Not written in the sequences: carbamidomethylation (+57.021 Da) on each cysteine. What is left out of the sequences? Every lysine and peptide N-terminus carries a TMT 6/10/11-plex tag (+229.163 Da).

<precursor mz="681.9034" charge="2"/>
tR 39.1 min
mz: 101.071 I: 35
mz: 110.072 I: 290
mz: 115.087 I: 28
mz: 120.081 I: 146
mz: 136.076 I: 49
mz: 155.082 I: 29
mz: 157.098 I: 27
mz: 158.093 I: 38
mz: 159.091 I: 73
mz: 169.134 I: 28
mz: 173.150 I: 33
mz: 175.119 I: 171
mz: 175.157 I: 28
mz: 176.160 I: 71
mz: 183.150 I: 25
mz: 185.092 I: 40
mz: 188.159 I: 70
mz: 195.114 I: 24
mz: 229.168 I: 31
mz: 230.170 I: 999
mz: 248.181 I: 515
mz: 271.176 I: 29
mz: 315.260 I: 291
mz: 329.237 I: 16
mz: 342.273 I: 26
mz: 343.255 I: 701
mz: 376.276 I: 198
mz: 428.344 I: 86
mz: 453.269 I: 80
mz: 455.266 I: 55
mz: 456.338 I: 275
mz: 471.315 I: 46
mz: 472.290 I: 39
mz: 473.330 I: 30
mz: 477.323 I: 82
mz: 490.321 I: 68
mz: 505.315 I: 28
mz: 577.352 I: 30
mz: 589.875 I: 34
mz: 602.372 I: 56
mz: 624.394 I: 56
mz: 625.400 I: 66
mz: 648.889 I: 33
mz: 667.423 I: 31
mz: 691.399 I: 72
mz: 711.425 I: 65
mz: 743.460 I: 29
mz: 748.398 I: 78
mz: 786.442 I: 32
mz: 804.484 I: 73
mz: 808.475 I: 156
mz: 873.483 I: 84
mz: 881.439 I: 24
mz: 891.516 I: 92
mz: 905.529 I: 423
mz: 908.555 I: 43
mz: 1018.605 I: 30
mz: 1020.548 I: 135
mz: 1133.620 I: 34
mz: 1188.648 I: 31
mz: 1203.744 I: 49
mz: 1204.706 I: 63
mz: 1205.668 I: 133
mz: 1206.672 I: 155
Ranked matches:
* IFSGGLSPSLR | 99%
Mods: only the fixed ones; Formula: C59[13C]4H104N15[15N]O17; Monoisotopic mass: 1361.7870 Da; Explained intensity: 44%; Bond coverage: 7 of 10; From protein: TBC1 domain family member 17 (TBC1D17, Q9HA65); Residues: 306-316; Observed mass: 1361.792 Da; Residues the ladder does not order: P8-L10
Assignments: 120.081 immonium F; 158.093 y(1)-17; 175.119 y(1); 230.170 intact tag; 271.176 y(2)-17; 315.260 a(1); 343.255 b(1); 455.266 y(4)-17; 472.290 y(4); 490.321 b(2); 577.352 b(3); 691.399 b(5); 786.442 y(8); 804.484 b(6); 873.483 y(9); 891.516 b(7); 1020.548 y(10)

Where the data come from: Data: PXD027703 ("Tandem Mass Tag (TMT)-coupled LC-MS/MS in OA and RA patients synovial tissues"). Source species: Homo sapiens. Sample details: run type: fraction series; material: synovial tissue; mixed groups: rheumatoid arthritis pools and osteoarthritis pools; extract: high pH reversed-phase peptide fraction. Proteolysis was carried out with trypsin. The peptide ions were fragmented by HCD; the mass spectrometer was Q Exactive.